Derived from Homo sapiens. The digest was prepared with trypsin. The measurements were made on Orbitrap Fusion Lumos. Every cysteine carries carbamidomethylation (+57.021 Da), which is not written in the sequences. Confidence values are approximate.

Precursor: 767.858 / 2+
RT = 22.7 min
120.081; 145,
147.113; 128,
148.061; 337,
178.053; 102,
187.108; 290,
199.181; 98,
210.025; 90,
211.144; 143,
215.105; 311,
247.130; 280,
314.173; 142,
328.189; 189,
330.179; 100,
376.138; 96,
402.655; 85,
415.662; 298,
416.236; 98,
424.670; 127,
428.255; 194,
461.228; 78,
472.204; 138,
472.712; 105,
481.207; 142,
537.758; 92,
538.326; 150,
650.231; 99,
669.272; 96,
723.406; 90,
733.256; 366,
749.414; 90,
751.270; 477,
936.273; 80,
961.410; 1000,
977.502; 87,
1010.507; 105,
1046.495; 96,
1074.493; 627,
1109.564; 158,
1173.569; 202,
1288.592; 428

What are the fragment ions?
b8 at 961.41; b9 at 1074.49; b6 at 751.27; b11 at 1288.59; b6-H2O at 733.26; y1 at 148.06; internal VD at 215.11; b7-H2O^2 at 415.66; internal VD-CO at 187.11; y2 at 247.13; b10 at 1173.57; internal LVD at 328.19; b10-CH4SO at 1109.56; internal PLLVD at 538.33; internal PL at 211.14; b8^2 at 481.21; internal VDV at 314.17; b8-H2O^2 at 472.20; b7^2 at 424.67; b5 at 650.23; b6^2 at 376.14; a9 at 1046.50; b9^2 at 537.76; y4 at 461.23

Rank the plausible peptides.
#1 HSDYM(ox)TPLLVDVE - 0.99

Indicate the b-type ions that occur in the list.
b5, b6, b7, b8, b9, b10 and b11.